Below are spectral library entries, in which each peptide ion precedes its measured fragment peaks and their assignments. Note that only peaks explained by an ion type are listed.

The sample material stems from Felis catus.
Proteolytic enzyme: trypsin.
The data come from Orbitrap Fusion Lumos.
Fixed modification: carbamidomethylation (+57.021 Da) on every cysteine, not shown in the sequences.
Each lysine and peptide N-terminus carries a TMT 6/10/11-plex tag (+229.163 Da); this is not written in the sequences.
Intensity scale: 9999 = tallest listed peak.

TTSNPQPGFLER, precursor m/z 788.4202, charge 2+
(175.118, 5771) <y1>, (226.117, 2082) <internal-PQ>, (230.169, 6869) <cleaved tag>, (302.149, 2282) <internal-PGF>, (303.222, 2315) <a1>, (331.217, 3591) <b1>, (432.264, 1977) <b2>, (491.304, 1348) <a3>,
(519.296, 3720) <b3>, (605.343, 3037) <a4>, (615.327, 1007) <b4-H2O>, (616.313, 1311) <b4-NH3>, (633.339, 9999) <b4>, (701.359, 3488) <y6-NH3>, (718.387, 4253) <y6>, (730.389, 1097) <b5>,
(779.413, 3737) <prec-H2O^2>, (779.906, 5053) <prec-NH3^2>, (830.454, 3344) <a6>, (858.448, 7753) <b6>, (943.495, 9789) <y8>, (1057.541, 2693) <y9>, (1144.568, 3337) <y10>, (1159.584, 1327) <b9>,
(1245.617, 5800) <y11>
Reliability: near certain, 99%